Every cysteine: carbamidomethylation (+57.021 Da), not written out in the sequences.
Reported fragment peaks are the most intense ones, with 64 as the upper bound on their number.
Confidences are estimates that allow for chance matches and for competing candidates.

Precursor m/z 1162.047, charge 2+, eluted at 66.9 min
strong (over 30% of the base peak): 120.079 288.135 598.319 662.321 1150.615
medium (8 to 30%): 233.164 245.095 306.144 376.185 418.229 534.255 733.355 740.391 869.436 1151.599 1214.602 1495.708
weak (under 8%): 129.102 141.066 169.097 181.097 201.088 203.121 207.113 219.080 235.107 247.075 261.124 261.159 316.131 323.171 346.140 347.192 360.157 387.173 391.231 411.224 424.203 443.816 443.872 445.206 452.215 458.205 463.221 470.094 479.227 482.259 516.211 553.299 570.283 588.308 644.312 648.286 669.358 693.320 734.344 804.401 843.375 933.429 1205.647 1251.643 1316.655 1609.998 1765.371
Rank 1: ASFIDMVDETPAIEAAPM(ox)AAEK (probable, 90%)
PTMs: oxidation on M18 | Elemental formula: C100H159N23O36S2 | Calculated monoisotopic mass: 2322.0760 Da | Explained intensity: 81% | Bonds covered: 8 of 21 | From protein: Cytoplasmic filament protein A (cfpA, Q9RR47) | Location: 625-646 | Neutral mass: 2322.079 Da | Order taken from the database: A1-F3, I4-D5, M6-T10, P11-I13, E14-A15, P17-M18, A20-K22
Marked peaks:
* 347.19 = y3
* 418.23 = y4
* 662.32 = y6
* 733.36 = y7
* 933.43 = y9
* 1214.60 = y12
* 306.14 = b3
* 534.26 = b5
* 129.10 = y1-H2O
* 598.32 = y6-CH4SO
* 644.31 = y6-H2O
* 669.36 = y7-CH4SO
* 740.39 = y8-CH4SO
* 869.44 = y9-CH4SO
* 1150.62 = y12-CH4SO
* 141.07 = b2-H2O
* 288.14 = b3-H2O
* 169.10 = int(PA)
* 201.09 = int(EA)
* 207.11 = int(SF-CO)
* 219.08 = int(M(ox)A)
* 233.16 = int(FI-CO)
* 235.11 = int(SF)
* 245.10 = int(PM(ox))
* 247.08 = int(DM)
* 261.16 = int(FI)
* 316.13 = int(APM(ox))
* 346.14 = int(DMV)
* 360.16 = int(IDM)
* 376.19 = int(FID)
* 411.22 = int(PAIE)
* 463.22 = int(SFID)
* 482.26 = int(PAIEA)
* 516.21 = int(PM(ox)AAE)
* 553.30 = int(PAIEAA)
* 120.08 = immonium F

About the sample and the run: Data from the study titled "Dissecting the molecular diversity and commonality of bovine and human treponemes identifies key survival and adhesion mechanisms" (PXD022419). Conditions of this sample: material: cell pellet. For digestion, trypsin was used. The instrument used was Q Exactive.